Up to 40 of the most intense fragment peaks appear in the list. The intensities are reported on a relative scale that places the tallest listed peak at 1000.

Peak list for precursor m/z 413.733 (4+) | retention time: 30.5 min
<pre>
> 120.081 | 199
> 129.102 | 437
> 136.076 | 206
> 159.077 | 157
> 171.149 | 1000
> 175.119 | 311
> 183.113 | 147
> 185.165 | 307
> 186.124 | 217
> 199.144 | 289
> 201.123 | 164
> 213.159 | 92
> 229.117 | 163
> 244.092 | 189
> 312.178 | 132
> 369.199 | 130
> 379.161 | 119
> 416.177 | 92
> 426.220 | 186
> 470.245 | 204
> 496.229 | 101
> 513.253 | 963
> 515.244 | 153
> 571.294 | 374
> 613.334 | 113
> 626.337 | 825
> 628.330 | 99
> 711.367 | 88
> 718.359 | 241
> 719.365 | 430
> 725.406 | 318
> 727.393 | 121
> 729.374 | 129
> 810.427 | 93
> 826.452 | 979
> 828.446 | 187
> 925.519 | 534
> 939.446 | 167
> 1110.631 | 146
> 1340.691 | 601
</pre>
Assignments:
- y1, 175.12
- y2, 312.18
- y3, 426.22
- y4, 513.25
- y5, 626.34
- y6, 725.41
- y8, 925.52
- y10, 1110.63
- y11(2+), 613.33
- y12, 1340.69
- b2, 199.14
- b7, 727.39
- y4-NH3, 496.23
- a2, 171.15
- internal-VT-H2O, 183.11
- internal-VL-CO, 185.17
- internal-GK, 186.12
- internal-VT, 201.12
- internal-VL, 213.16
- internal-LD, 229.12
- internal-DDGK, 416.18
Leading candidate: VVLDDGKVTVLSNHR (very strong)
Mods: none
Elemental formula: C71H122N22O23
Share of listed intensity explained: 60%
Protein match: Clp R domain-containing protein (SMACR_08097, A0A8S8ZQW4)
Residues: 880-894
Taxon: Sordaria macrospora
Precursor neutral mass: 1650.903 Da

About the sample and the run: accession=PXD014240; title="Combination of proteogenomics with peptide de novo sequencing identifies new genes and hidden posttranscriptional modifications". Source organism: Sordaria macrospora. The sample: strain: R19027 (wild type); genotype: wild type; genome: PRJNA391581; material: mycelium; time: 7 days; medium: BMM liquid medium; method: trypsin digestion, pH 8. Digested with trypsin.